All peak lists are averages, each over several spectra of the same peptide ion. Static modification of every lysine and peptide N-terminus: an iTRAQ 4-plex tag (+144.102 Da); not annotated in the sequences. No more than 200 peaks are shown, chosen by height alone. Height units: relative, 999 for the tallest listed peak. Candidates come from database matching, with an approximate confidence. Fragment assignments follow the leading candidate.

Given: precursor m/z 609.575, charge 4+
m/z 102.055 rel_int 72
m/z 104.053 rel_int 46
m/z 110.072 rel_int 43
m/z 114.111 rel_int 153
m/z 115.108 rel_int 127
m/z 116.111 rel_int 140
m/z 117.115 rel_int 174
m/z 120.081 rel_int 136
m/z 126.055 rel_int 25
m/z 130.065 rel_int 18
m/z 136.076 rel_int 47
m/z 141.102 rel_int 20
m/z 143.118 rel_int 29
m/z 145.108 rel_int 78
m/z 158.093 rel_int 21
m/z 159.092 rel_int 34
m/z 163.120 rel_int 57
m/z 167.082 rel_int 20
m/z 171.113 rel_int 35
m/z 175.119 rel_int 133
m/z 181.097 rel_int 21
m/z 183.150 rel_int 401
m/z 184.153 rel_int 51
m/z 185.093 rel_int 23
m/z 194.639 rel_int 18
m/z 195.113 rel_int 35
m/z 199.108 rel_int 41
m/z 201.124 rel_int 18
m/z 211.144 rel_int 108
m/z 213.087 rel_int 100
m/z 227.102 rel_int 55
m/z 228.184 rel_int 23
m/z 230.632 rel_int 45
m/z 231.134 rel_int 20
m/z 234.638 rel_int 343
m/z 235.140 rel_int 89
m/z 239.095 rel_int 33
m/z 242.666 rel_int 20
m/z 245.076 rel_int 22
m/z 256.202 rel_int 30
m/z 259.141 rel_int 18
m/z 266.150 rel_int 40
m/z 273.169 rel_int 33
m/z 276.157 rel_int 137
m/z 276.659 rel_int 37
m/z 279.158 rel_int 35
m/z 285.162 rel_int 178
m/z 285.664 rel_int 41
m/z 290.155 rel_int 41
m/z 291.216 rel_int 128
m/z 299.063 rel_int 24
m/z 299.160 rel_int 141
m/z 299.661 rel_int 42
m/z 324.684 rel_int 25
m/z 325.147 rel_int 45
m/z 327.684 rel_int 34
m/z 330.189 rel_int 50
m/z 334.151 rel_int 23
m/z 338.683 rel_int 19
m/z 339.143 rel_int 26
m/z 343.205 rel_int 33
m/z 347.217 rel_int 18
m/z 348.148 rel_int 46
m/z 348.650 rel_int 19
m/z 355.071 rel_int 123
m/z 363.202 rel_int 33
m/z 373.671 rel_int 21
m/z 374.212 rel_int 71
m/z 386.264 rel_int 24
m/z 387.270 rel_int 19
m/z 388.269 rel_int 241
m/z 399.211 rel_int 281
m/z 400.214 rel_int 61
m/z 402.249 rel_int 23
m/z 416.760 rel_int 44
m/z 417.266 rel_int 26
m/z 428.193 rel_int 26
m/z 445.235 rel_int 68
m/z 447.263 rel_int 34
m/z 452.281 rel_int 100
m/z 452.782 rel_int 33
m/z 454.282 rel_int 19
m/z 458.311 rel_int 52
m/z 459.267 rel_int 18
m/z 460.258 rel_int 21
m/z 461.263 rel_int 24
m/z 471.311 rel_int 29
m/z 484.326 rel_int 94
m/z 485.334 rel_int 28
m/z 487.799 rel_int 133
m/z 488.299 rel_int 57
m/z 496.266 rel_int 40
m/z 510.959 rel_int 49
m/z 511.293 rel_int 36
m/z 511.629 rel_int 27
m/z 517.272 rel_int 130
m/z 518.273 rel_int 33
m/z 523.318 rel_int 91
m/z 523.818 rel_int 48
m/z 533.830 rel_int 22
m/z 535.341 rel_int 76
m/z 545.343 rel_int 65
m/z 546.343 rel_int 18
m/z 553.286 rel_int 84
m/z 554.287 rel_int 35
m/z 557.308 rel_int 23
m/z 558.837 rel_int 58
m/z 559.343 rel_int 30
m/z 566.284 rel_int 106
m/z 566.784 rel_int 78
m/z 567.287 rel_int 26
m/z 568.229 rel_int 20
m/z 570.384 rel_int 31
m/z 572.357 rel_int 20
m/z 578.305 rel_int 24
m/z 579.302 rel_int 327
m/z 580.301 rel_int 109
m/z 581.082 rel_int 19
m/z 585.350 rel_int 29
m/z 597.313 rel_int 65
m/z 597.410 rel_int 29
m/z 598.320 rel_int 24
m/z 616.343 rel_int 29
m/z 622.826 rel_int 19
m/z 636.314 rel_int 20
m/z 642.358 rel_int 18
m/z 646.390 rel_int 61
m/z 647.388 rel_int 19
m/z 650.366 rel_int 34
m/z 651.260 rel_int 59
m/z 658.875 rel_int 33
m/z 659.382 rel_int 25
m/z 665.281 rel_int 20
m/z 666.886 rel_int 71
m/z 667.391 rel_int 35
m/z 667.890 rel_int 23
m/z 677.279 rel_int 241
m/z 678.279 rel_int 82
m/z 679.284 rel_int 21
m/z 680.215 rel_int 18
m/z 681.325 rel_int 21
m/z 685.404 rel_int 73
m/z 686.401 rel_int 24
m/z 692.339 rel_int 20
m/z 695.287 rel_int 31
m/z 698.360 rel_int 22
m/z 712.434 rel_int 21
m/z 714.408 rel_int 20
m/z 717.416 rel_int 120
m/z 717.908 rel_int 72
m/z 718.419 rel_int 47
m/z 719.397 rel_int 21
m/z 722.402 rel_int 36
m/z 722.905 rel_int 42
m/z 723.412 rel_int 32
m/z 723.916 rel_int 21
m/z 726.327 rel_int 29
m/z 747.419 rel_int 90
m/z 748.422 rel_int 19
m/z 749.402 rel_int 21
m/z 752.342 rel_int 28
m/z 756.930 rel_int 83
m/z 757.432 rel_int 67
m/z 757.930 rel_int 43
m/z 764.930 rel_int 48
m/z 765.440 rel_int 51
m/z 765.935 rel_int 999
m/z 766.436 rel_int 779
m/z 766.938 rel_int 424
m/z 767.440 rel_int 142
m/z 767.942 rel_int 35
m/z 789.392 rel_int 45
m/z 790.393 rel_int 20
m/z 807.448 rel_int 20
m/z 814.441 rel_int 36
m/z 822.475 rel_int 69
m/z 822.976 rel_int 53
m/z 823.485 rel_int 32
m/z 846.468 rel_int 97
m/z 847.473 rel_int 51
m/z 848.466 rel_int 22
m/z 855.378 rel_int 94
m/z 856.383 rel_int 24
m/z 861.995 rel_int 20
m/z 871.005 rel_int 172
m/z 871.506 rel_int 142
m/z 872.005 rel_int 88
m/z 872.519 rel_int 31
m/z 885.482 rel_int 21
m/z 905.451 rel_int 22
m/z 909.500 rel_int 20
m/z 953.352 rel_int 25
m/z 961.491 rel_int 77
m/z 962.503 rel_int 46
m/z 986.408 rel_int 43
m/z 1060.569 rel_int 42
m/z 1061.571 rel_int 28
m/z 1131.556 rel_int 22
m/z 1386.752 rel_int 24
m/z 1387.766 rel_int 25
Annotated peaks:
175.119 y_1
458.311 y_4
545.343 y_5
646.390 y_6
717.416 y_7
846.468 y_8
961.491 y_9
1060.569 y_10
666.886 y_11++
765.935 y_13++
510.959 y_13+++
822.475 y_14++
871.005 y_15++
273.169 b_2
330.189 b_3
695.287 b_6
158.093 y_1-NH3
756.930 y_13-H2O++
861.995 y_15-H2O++
399.211 b_4-H3PO4
496.266 b_5-H3PO4
597.313 b_6-H3PO4
677.279 b_6-H2O
807.448 b_8-H3PO4
471.311 internal PTK
616.343 internal KVDE
685.404 internal PTKVD
814.441 internal PTKVDE
102.055 imm E
145.108 intact tag
114.111 reporter
115.108 reporter
116.111 reporter
117.115 reporter
400.214 b_4-H3PO4 isotope
511.293 y_13+++ isotope
511.629 y_13+++ 2nd isotope
546.343 y_5 isotope
598.320 b_6-H3PO4 isotope
647.388 y_6 isotope
667.391 y_11++ isotope
667.890 y_11++ 2nd isotope
678.279 b_6-H2O isotope
679.284 b_6-H2O 2nd isotope
686.401 internal PTKVD isotope
718.419 y_7 isotope
757.432 y_13-H2O++ isotope
757.930 y_13-H2O++ 2nd isotope
766.436 y_13++ isotope
766.938 y_13++ 2nd isotope
767.440 y_13++ 3rd isotope
822.976 y_14++ isotope
823.485 y_14++ 2nd isotope
847.473 y_8 isotope
848.466 y_8 2nd isotope
871.506 y_15++ isotope
872.005 y_15++ 2nd isotope
872.519 y_15++ 3rd isotope
962.503 y_9 isotope
1061.571 y_10 isotope
Sequences that fit: {"GAGS[Phospho]PTPLPTKVDEATSGLIR": "99%"}
Mods: phosphorylation on S4 | Monoisotopic mass: 2434.2712 Da | Share of listed intensity explained: 46% | Source protein: BRD4-interacting chromatin-remodeling complex-associated protein (Bicra, F8VPZ9) | Location: 1424-1444

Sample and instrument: The biological source of the sample is Mus musculus. Fragmentation type: HCD.